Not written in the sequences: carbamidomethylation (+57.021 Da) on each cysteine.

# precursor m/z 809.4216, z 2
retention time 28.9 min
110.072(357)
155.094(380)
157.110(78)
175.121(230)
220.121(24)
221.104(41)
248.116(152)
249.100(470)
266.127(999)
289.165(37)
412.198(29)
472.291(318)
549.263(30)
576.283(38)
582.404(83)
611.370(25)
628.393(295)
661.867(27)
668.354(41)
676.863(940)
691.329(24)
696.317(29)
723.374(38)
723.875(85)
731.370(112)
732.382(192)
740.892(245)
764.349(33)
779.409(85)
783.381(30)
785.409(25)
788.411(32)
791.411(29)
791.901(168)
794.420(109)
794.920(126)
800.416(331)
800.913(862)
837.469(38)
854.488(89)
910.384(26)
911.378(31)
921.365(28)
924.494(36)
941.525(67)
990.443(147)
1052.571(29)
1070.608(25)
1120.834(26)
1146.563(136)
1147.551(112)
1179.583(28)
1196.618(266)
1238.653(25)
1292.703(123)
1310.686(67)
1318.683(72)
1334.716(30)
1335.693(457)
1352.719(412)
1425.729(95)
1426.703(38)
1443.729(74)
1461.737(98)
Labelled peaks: immonium H = 110.072; y1-H2O = 157.110; y1 = 175.121; b2-H2O = 248.116; b2-NH3 = 249.100; b2 = 266.127; y4 = 472.291; b4 = 549.263; y5-NH3 = 611.370; y5 = 628.393; y11-NH3++ = 668.354; y11++ = 676.863; y12-NH3++ = 732.382; y12++ = 740.892; b6 = 764.349; precursor-H2O++ = 800.416; precursor-NH3++ = 800.913; y7-NH3 = 837.469; y7 = 854.488; y8-NH3 = 924.494; y8 = 941.525; b8 = 990.443; b9 = 1146.563; y11-H2O = 1334.716; y11-NH3 = 1335.693; y11 = 1352.719; b12-NH3 = 1426.703; b12 = 1443.729
Proposed peptide: HQPWQSPERPLSR
Assignment confidence: 99%
Elemental formula: C71H108N24O20; Calculated monoisotopic mass: 1616.8172 Da; Precursor mass error: +7.1 ppm; Bonds covered: 8 of 12; Precursor neutral mass: 1616.829 Da; Order not shown by the fragments: P3-W4, P7-E8, P10-S12

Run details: The sample was prepared from Homo sapiens. The enzyme used for digestion was trypsin. Fragmentation was carried out by HCD.